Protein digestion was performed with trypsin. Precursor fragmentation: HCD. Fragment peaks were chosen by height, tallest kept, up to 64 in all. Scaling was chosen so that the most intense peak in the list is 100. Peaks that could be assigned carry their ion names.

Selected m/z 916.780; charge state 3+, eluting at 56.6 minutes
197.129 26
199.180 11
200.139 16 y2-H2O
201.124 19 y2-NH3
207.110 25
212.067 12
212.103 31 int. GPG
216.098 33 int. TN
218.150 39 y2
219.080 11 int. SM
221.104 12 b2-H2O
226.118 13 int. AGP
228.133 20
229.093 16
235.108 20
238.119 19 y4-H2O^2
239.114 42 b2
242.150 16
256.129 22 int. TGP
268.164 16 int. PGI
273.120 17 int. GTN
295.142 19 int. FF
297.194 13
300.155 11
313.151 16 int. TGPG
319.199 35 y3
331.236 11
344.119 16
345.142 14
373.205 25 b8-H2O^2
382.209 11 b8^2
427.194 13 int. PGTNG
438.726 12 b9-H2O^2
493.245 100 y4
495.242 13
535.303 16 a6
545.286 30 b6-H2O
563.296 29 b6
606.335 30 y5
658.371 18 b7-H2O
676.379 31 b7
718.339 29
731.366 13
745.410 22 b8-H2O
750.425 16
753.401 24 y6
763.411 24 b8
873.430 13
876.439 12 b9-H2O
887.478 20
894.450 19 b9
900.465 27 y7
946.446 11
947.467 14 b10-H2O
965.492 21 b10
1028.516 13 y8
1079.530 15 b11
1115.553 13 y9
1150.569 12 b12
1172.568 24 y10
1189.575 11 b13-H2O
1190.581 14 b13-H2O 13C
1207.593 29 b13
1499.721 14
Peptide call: HTGPGILSMANAGPGTNGSQFFIC(+71.04)TAK, probability 0.90
Modified residues: propionamide on C24
Calculated monoisotopic mass: 2747.3160 Da
Share of listed intensity explained: 74%
Cleavages seen: 18 of 26
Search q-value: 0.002